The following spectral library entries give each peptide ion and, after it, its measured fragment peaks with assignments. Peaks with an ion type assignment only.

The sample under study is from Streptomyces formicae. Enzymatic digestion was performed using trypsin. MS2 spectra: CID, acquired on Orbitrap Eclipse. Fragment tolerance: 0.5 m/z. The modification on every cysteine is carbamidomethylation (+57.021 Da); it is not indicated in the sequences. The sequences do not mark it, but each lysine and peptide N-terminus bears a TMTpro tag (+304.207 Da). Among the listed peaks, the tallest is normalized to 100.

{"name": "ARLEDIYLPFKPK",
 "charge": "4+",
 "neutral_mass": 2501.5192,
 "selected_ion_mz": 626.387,
 "mz": [445.27,451.23,548.42,549.28,577.41,583.32,612.87,639.82,652.64,807.99],
 "intensity": [84,15,60,18,11,26,63,26,100,38],
 "ann": ["b5^2","y1","y2","y2+i","y9^3","b7^2","y5^2","b8^2","b11^3","y8^2"]}
Estimated probability: 99%

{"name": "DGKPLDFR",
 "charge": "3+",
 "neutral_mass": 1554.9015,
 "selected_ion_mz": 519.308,
 "mz": [322.16,455.30,568.79,618.00],
 "intensity": [40,4,5,100],
 "ann": ["y2","b3^2","y7^2","b6^2"]}
Estimated probability: 90%

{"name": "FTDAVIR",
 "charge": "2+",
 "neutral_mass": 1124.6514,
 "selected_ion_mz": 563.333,
 "mz": [175.09,452.23,458.32,554.34,668.33,674.47,739.34,838.50,951.54],
 "intensity": [8,11,100,18,98,8,9,26,28],
 "ann": ["y1","b1","y4","parent-H2O^2","b3","y6","b4","b5","b6"]}
Estimated probability: 95%